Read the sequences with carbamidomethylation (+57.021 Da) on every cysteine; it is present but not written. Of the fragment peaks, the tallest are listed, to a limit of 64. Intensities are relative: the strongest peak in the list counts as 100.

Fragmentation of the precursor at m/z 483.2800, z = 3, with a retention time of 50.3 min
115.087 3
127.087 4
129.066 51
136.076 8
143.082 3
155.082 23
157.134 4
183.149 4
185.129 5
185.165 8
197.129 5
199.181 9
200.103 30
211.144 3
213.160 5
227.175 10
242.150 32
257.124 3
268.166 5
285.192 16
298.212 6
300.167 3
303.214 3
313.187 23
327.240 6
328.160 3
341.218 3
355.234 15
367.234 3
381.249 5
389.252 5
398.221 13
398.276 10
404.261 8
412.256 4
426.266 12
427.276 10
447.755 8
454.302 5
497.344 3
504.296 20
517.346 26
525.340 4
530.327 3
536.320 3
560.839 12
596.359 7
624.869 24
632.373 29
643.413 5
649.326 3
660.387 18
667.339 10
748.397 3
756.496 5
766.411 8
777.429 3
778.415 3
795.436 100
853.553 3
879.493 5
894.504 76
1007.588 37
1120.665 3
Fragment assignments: 115.09 [internal-AA-CO] | 136.08 [immonium Y] | 143.08 [internal-AA] | 157.13 [internal-AL-CO] | 185.13 [internal-AL] | 185.17 [internal-LV-CO] | 199.18 [internal-LL-CO] | 213.16 [internal-LV] | 227.18 [internal-LL] | 257.12 [b3] | 298.21 [internal-ALL] | 300.17 [a4] | 303.21 [y2] | 328.16 [b4] | 398.22 [y6 2+] | 404.26 [y3] | 447.76 [y7 2+] | 504.30 [y8 2+] | 517.35 [y4] | 536.32 [b6-H2O] | 560.84 [y9 2+] | 596.36 [y10 2+] | 632.37 [y5] | 777.43 [y6-H2O] | 778.42 [y6-NH3] | 795.44 [y6] | 894.50 [y7] | 1007.59 [y8] | 1120.67 [y9]
Candidates, best first:
1. ANAALLVYDITRK	99%
Mods: none; Elemental formula: C65H110N18O19; Error: -0.9 ppm; Share of listed intensity explained: 53%; Taxon: Homo sapiens; Precursor neutral mass: 1446.818 Da; Residues the ladder does not order: A1-A3, R12-K13

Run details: The sample material stems from Homo sapiens. Fragmentation = HCD.